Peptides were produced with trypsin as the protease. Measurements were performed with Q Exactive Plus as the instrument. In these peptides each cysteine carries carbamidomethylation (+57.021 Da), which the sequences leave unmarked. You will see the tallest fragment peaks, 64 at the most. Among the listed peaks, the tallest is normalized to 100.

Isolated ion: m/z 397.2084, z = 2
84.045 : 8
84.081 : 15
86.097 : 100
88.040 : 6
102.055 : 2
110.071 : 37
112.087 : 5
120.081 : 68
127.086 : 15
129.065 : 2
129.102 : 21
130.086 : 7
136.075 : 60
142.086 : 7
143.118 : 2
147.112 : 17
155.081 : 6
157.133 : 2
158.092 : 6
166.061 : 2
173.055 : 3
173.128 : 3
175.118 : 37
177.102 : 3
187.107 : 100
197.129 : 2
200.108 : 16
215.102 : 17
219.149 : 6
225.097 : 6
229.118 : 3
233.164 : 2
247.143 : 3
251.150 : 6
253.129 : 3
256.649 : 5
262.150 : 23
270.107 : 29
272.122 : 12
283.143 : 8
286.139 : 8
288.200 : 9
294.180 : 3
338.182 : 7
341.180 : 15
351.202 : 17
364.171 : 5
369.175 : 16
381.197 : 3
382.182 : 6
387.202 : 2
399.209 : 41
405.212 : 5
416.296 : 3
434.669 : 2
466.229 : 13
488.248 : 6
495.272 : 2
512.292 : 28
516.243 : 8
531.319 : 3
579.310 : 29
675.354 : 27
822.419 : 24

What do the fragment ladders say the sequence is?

The precursor has m/z 397.2084 and charge 2+, which gives a neutral mass of 792.402 Da.

y series | from C-terminus | start H2O + H+ (19.018):
y1 147.112: +128.094 = K
y2 294.180: +147.068 = F
y3 351.202: +57.022 = G
y4 466.229: +115.027 = D
y5 579.310: +113.081 = L/I
Step from the final y ion to the whole peptide (MH+): 214.10 = a gap (could be D + V, in either order)

The steps fix [gap 214.10]LDGFK, where a mass stands for residues that they leave open. Each L may be isoleucine.

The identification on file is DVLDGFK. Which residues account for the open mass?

The gap of 214.10 is DV, calculated 214.095.
The whole peptide comes to 792.402 Da, against 792.402 measured.

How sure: 95%
Labelled peaks:
187.107,a2
86.097,imm. L/I
120.081,imm. F
579.310,y5
129.102,y1-18
351.202,y3
215.102,b2
147.112,y1
84.081,imm. K-17
466.229,y4
286.139,internal LDG
130.086,y1-17
88.040,a1
294.180,y2